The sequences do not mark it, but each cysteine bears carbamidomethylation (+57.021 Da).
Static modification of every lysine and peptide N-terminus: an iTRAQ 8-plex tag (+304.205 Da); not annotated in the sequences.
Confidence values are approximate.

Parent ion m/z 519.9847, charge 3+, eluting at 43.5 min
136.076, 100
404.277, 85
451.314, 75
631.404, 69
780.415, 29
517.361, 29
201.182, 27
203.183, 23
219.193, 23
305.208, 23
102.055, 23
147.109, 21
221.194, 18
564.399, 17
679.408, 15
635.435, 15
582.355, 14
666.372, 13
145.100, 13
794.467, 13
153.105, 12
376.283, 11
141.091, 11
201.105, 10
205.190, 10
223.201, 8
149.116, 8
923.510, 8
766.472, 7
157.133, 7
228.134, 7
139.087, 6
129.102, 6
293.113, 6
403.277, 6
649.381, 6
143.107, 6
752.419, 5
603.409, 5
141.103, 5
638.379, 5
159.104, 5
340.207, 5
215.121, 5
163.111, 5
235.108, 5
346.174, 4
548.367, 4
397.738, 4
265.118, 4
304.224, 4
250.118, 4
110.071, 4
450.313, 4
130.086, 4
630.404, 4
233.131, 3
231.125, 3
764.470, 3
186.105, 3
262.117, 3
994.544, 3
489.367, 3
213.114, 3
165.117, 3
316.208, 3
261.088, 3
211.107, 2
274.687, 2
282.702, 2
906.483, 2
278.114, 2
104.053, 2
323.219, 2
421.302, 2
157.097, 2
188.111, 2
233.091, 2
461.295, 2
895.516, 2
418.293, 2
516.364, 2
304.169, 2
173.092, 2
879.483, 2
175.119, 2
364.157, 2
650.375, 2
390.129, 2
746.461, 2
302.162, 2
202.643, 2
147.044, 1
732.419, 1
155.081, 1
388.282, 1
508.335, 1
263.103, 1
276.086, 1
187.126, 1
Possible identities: {"VLNYEALK": "confident, 99%"}
PTMs: only the fixed ones
Chemical formula: C58[13C]14H120N16[15N]2O19
Calculated monoisotopic mass: 1556.9388 Da
Mass error: -4.2 ppm
Intensity explained: 54%
Bonds covered: 7 of 7
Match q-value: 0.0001
Measured neutral mass: 1556.932 Da
Annotated peaks: Imm-E = 102.06, Imm-Y = 136.08, LN internal = 228.13, NY-CO internal = 250.12, YE-CO internal = 265.12, NY internal = 278.11, y2(2+) = 282.70, YE internal = 293.11, tag ion = 305.21, a1 = 376.28, b1 = 404.28, y1 = 451.31, a2 = 489.37, b2 = 517.36, y2 = 564.40, a3 = 603.41, b3 = 631.40, y3 = 635.44, y4-H2O = 746.46, y4 = 764.47, a4 = 766.47, b4 = 794.47, a5 = 895.52, b5-NH3 = 906.48, b5 = 923.51, b6 = 994.54
Further peaks fit a co-eluting peptide: VDFNVPMK (3+), giving y2 = 582.36, b3 = 666.37, y3 = 679.41, b4 = 780.42, b5 = 879.48

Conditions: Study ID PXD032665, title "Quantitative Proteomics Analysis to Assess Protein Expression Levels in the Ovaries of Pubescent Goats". The sample is from Capra hircus. Sample details: strain: Anhui white goat; material: ovary; itraq mix: prepubertal and pubertal ovaries. The digestion used trypsin. Run on Q Exactive HF.